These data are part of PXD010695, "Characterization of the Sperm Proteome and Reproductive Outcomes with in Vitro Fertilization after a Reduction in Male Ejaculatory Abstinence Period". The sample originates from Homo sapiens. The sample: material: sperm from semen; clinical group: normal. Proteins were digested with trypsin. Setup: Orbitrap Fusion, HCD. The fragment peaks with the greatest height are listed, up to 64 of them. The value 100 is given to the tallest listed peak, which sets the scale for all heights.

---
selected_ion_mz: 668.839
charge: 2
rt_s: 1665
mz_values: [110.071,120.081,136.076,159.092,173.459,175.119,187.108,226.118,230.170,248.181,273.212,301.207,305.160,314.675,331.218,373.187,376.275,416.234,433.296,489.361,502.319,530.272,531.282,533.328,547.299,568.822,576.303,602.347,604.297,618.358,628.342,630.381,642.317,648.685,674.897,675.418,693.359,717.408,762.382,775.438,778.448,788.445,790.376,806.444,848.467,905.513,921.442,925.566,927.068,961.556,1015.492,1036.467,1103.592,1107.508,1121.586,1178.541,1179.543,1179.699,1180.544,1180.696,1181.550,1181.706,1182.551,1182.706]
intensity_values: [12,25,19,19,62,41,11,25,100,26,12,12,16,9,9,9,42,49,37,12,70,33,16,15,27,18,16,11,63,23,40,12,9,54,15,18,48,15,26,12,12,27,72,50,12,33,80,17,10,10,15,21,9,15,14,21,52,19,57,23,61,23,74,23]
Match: (+229.16)-ADGMWPQFR
Confidence in the match: 99%
PTMs: a TMT 6/10/11-plex tag on the N-terminus
Formula: C58[13C]4H90N15[15N]O15S
Matched intensity: 35%
Bonds covered: 6 of 8
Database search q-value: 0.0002
Source protein: Probable threonine protease PRSS50 (PRSS50, Q9UI38)
Organism: Homo sapiens
Measured neutral mass: 1335.663 Da
Stretches of unproven order: G3-M4, P6-Q7
Peak assignments: 120.081 (immonium F); 159.092 (immonium W); 175.119 (y1); 230.170 (whole tag); 273.212 (a1); 301.207 (b1); 305.160 (y2-NH3); 373.187 (PQF internal); 416.234 (b2); 530.272 (y4-NH3); 547.299 (y4); 576.303 (a4); 604.297 (b4); 762.382 (a5); 790.376 (b5); 921.442 (y7); 1015.492 (b7); 1036.467 (y8)